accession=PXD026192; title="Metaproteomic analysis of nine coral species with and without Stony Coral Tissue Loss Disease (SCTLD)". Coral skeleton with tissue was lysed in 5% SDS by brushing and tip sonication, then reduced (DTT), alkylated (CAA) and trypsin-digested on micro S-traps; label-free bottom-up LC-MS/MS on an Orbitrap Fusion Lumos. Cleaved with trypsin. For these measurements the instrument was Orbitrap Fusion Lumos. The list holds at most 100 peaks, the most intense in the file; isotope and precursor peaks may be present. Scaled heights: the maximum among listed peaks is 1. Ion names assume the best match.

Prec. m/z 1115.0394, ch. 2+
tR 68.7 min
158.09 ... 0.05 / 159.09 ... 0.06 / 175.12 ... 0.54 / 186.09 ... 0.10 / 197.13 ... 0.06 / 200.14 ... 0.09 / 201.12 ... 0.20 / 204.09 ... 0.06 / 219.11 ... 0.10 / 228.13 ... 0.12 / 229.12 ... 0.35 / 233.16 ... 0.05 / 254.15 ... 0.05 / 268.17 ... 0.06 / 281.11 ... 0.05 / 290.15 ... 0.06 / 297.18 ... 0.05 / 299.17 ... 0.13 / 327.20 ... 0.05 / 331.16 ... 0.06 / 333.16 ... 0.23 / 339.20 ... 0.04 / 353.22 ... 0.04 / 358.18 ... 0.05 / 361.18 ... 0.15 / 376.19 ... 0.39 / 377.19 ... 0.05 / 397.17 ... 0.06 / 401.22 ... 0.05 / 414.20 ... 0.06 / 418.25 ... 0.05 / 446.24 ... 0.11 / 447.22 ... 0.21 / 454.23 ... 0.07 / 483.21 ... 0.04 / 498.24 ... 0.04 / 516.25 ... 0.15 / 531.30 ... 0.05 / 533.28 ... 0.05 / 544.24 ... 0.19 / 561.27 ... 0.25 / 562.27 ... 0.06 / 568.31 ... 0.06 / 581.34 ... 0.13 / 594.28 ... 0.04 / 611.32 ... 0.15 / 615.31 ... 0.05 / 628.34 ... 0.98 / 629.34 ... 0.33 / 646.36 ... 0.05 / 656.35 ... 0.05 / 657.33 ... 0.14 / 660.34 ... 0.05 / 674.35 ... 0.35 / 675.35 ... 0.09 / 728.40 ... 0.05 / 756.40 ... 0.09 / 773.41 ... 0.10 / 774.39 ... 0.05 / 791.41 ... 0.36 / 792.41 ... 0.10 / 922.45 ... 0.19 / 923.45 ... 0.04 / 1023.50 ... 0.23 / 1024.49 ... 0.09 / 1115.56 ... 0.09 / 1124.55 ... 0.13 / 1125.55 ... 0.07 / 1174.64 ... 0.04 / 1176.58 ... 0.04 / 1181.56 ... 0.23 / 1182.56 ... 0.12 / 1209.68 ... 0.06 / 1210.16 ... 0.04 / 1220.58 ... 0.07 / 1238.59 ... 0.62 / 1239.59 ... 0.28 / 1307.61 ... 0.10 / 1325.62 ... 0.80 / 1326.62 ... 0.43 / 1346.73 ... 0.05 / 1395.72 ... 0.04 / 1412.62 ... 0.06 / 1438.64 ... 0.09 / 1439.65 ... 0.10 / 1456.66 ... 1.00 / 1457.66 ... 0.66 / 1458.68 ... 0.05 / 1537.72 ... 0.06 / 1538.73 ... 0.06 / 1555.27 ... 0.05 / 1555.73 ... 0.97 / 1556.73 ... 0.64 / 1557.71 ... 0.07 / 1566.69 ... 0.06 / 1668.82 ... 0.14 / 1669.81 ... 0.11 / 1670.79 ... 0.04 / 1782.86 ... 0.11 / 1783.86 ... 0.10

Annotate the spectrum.
y1: 175.12
y2: 290.15
y3: 361.18
y6: 628.34
y7: 791.41
y8: 922.45
y9: 1023.50
y10: 1124.55
y11: 1181.56
y12: 1238.59
y13: 1325.62
y14: 1456.66
y15: 1555.73
y16: 1668.82
y17: 1782.86
b2: 229.12
b3: 376.19
b4: 447.22
b5: 561.27
b6: 674.35
b7: 773.41
y1-NH3: 158.09
y6-NH3: 611.32
y12-H2O: 1220.58
y14-H2O: 1438.64
y14-NH3: 1439.65
y15-H2O: 1537.72
b3-H2O: 358.18
b5-NH3: 544.24
b6-H2O: 656.35
b6-NH3: 657.33
b7-NH3: 756.40
a2: 201.12
a5: 533.28
a6: 646.36
internal AN: 186.09
internal NI-CO: 200.14
internal FA: 219.11
internal NI: 228.13
internal PGI: 268.17
internal ANI: 299.17
internal NIV: 327.20
internal FAN: 333.16
internal PGIA: 339.20
internal LFAN: 446.24
internal PGIAD: 454.23
b3 13C: 377.19
b5 13C: 562.27
y6 13C: 629.34
b6 13C: 675.35
y7 13C: 792.41
y8 13C: 923.45
y9 13C: 1024.49
y10 13C: 1125.55
y11 13C: 1182.56
y12 13C: 1239.59
y13 13C: 1326.62
y14 13C: 1457.66
y15-H2O 13C: 1538.73
y15 13C: 1556.73
y16 13C: 1669.81
y17 13C: 1783.86

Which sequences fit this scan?
DLFANIVMSGGTTMYPGIADR (prob. 99%)

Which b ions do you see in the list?
b2, b3, b4, b5, b6 and b7.